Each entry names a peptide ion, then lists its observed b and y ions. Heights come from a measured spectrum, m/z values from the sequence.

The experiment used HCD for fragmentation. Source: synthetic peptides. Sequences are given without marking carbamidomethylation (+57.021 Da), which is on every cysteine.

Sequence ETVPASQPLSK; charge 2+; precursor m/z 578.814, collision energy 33
(147.113,30) y1 | (231.098,150) b2 | (234.145,70) y2 | (330.166,10) b3 | (347.229,20) y3 |
(414.235,659) y8++ | (444.282,410) y4 | (463.769,30) y9++ | (572.340,20) y5 | (659.372,210) y6 |
(730.409,190) y7 | (827.462,999) y8 | (926.531,50) y9

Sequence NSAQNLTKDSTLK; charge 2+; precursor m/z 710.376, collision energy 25
(147.113,390) y1 | (202.082,480) b2 | (260.197,200) y2 | (273.119,290) b3 | (361.245,100) y3 |
(401.178,200) b4 | (448.277,599) y4 | (510.290,30) y9++ | (515.221,130) b5 | (563.304,180) y5 |
(574.320,310) y10++ | (580.781,30) b11++ | (609.838,999) y11++ | (628.305,340) b6 | (637.323,40) b12++ |
(653.354,639) y12++ | (691.398,230) y6 | (729.353,80) b7 | (792.446,629) y7 | (857.448,30) b8 |
(905.530,350) y8 | (972.474,460) b9 | (1019.573,609) y9 | (1147.632,430) y10 | (1160.554,160) b11 |
(1218.669,180) y11 | (1273.638,270) b12

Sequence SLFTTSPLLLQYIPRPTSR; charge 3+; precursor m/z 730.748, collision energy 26
(175.119,20) y1 | (201.123,310) b2 | (348.192,150) b3 | (357.206,20) y6++ | (449.239,70) b4 |
(550.287,20) b5 | (559.309,30) y9++ | (615.851,50) y10++ | (637.319,20) b6 | (672.393,20) y11++ |
(728.935,40) y12++ | (777.462,999) y13++ | (820.978,779) y14++ | (871.502,809) y15++ | (922.025,829) y16++ |
(995.560,719) y17++

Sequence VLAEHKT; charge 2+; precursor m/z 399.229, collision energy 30
(120.066,340) y1 | (213.160,340) b2 | (248.160,120) y2 | (284.197,130) b3 | (293.153,60) y5++ |
(339.700,20) b6++ | (349.695,210) y6++ | (385.219,280) y3 | (514.262,100) y4 | (550.298,50) b5 |
(585.299,999) y5 | (678.393,30) b6 | (698.383,430) y6

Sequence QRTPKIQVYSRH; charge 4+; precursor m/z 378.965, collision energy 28
(156.077,190) y1 | (200.109,30) y3++ | (242.154,70) b6+++ | (281.640,130) y4++ | (284.840,30) b7+++ |
(285.167,60) b2 | (301.500,20) y7+++ | (306.185,40) b5++ | (312.178,70) y2 | (331.174,30) y5++ |
(362.727,210) b6++ | (376.549,40) y9+++ | (386.215,130) b3 | (395.204,20) y6++ | (399.210,999) y3 |
(401.228,20) b10+++ | (410.231,30) y10+++ | (426.756,260) b7++ | (451.746,40) y7++ | (453.261,120) b11+++ |
(476.290,200) b8++ | (483.267,100) b4 | (515.793,20) y8++ | (562.273,709) y4 | (601.338,20) b10++ |
(611.362,130) b5 | (661.342,130) y5 | (724.446,30) b6 | (789.400,30) y6

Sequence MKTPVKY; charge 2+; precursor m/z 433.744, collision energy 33
(182.081,390) y1 | (253.652,40) y4++ | (260.143,490) b2 | (310.176,999) y2 | (361.190,250) b3 |
(368.224,80) y6++ | (409.245,140) y3 | (458.243,20) b4 | (506.297,629) y4 | (557.312,30) b5 |
(607.345,609) y5 | (685.407,40) b6 | (735.440,180) y6